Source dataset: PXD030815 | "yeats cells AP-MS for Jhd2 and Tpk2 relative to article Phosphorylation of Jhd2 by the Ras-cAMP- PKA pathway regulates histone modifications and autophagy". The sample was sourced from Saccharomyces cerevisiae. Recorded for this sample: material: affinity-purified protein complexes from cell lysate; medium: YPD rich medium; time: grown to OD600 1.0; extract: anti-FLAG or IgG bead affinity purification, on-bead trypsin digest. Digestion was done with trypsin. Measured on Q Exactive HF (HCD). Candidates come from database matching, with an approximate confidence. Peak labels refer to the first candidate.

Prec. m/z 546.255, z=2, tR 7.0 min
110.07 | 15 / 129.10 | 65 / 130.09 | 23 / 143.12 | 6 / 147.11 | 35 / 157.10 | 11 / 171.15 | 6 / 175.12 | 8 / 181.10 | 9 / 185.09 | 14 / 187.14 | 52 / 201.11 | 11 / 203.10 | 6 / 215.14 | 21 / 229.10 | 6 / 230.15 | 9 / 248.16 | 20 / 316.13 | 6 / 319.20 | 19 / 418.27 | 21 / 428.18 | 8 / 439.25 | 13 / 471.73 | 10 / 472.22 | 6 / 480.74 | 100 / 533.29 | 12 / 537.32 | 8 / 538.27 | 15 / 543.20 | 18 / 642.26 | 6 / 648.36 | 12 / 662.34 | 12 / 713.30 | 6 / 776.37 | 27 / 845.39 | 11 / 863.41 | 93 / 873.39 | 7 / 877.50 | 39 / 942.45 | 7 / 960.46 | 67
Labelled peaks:
480.74 y(9) 2+
863.41 y(8)
960.46 y(9)
129.10 y(1)-H2O
147.11 y(1)
130.09 y(1)-NH3
418.27 y(4)
248.16 y(2)
319.20 y(3)
543.20 int. PSNED
185.09 int. PS
533.29 y(5)
662.34 y(6)
157.10 int. PS-CO
201.11 a(2)
471.73 y(9)-H2O 2+
230.15 y(2)-H2O
428.18 int. PSNE
942.45 y(9)-H2O
472.22 y(9)-NH3 2+
229.10 b(2)
316.13 b(3)
Suggested sequence: MPSNEDVATK
Probability correct: 99%
Mods: none | Molecular formula: C44H74N12O18S | Calculated monoisotopic mass: 1090.4965 Da | Share of listed intensity explained: 68% | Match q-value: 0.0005 | Protein: Nascent polypeptide-associated complex subunit alpha (EGD2, P38879) | Protein's organism: Saccharomyces cerevisiae | Observed mass: 1090.495 Da | Residues whose order the peaks leave open: none